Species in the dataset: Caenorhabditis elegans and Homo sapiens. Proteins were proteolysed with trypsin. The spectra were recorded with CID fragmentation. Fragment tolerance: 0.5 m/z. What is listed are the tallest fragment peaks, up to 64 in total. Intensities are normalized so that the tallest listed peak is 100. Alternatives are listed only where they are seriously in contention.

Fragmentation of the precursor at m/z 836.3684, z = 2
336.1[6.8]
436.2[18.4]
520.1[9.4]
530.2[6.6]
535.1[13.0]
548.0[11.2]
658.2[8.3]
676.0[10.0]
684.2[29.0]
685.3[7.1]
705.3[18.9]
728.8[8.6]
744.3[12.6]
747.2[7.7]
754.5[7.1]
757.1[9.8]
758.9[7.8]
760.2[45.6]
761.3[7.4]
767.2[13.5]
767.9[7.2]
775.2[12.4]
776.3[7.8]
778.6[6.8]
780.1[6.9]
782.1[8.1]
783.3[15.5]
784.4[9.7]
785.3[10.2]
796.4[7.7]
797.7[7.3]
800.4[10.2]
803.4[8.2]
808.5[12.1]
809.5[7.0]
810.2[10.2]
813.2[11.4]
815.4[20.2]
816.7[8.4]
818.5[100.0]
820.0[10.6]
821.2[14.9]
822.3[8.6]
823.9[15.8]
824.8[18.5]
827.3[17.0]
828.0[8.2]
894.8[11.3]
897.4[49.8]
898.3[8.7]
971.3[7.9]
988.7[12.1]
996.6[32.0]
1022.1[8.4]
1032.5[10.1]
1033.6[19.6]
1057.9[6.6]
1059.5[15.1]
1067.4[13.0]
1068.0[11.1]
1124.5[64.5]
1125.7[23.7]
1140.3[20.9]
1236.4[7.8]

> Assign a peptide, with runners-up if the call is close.
LC[+45.9877]EGVGAVNVC[+45.9877]VSSSR
Confidence in the match: 99%

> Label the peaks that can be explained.
y4 (436.2), a5 (520.1), b5-H2O (530.2), y5 (535.1), b5 (548.0), b7-H2O (658.2), b7 (676.0), y6 (684.2), y6 13C (685.3), y14 2+ (705.3), a8 (747.2), b8 (775.2), b8 13C (776.3), y15 2+ (780.1), y7 (783.3), y7 13C (784.4), prec-H2O 2+ (827.3), y8 (897.4), y8 13C (898.3), b10-NH3 (971.3), y9 (996.6), y10 (1067.4), y11 (1124.5), y11 13C (1125.7), b12 (1236.4)